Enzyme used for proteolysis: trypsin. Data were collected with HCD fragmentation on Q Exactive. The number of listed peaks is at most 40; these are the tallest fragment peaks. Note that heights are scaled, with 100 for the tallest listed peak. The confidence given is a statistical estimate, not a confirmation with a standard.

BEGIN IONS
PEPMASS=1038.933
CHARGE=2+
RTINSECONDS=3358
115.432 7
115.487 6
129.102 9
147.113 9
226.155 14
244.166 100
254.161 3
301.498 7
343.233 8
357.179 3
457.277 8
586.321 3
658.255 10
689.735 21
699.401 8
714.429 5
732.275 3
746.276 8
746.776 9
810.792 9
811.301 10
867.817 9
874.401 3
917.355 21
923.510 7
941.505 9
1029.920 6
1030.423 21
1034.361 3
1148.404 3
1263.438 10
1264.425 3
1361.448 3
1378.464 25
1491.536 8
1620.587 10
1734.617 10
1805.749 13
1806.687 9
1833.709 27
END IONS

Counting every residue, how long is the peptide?
Number of residues: 17.

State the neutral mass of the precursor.
Neutral mass: 2075.851 Da; formula: (m/z − 1.00728) × 2.

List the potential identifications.
1. RPC(+57.02)EDSC(+57.02)ENDDIENVPK: 99%

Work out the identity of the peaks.
- 129.10: y1-H2O
- 147.11: y1
- 226.16: y2-H2O
- 244.17: y2
- 254.16: b2
- 343.23: y3
- 357.18: internal IEN
- 457.28: y4
- 586.32: y5
- 658.26: b5
- 689.74: b11++
- 699.40: y6
- 746.28: b12++
- 746.78: b12++ M+1
- 810.79: b13++
- 811.30: b13++ M+1
- 867.82: b14++
- 917.36: b15++
- 1029.92: prec-H2O++
- 1030.42: prec-NH3++
- 1034.36: b8
- 1148.40: b9
- 1263.44: b10
- 1361.45: b11-NH3
- 1378.46: b11
- 1491.54: b12
- 1620.59: b13
- 1734.62: b14
- 1806.69: y15-NH3
- 1833.71: b15

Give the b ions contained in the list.
b2, b5, b8, b9, b10, b11, b12, b13, b14 and b15.